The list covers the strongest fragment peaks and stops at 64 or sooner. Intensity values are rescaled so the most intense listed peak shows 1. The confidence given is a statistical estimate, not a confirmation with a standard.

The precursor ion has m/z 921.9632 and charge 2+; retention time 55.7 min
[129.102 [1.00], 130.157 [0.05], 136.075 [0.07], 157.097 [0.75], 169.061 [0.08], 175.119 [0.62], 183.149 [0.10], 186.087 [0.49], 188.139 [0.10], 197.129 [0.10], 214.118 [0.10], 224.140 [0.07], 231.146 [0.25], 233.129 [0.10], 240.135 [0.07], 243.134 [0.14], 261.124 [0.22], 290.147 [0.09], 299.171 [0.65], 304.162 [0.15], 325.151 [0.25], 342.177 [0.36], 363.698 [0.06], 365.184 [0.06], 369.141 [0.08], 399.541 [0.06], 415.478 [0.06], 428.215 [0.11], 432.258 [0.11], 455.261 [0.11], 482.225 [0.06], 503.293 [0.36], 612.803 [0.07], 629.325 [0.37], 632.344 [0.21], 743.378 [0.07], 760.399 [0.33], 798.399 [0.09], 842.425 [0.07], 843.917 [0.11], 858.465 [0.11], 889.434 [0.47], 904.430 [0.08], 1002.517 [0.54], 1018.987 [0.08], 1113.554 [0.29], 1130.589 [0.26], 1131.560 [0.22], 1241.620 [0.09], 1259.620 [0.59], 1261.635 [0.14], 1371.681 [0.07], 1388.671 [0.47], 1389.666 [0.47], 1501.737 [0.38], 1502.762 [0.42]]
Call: (+43.01)-IGQLEEQLEQEAKER
ID confidence: 99%
Modified residues: carbamylation on the N-terminus
Molecular formula: C76H127N23O30
Theoretical neutral mass: 1841.9119 Da
Error: -0.0 ppm
Cleavages seen: 14 of 14
Measured neutral mass: 1841.912 Da
Marked peaks: 175.119 [y1] | 304.162 [y2] | 432.258 [y3] | 503.293 [y4] | 632.344 [y5] | 760.399 [y6] | 889.434 [y7] | 1002.517 [y8] | 1130.589 [y9] | 1259.620 [y10] | 1388.671 [y11] | 1501.737 [y12] | 843.917 [y14++] | 157.097 [b1] | 214.118 [b2] | 342.177 [b3] | 455.261 [b4] | 743.378 [y6-NH3] | 1113.554 [y9-NH3] | 1241.620 [y10-H2O] | 325.151 [b3-NH3] | 129.102 [a1] | 186.087 [int GQ] | 243.134 [int LE] | 299.171 [int GQL] | 428.215 [int GQLE] | 1389.666 [y11 isotope]

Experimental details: Species: Homo sapiens. Sample details: material: lung tissue; clinical group: lung squamous cell carcinoma tumor; method: label-free LC-MS/MS, Q Exactive, basic reversed-phase fractionation; fraction: bRPLC fraction 03. The sample was digested using trypsin. Fragmented using HCD.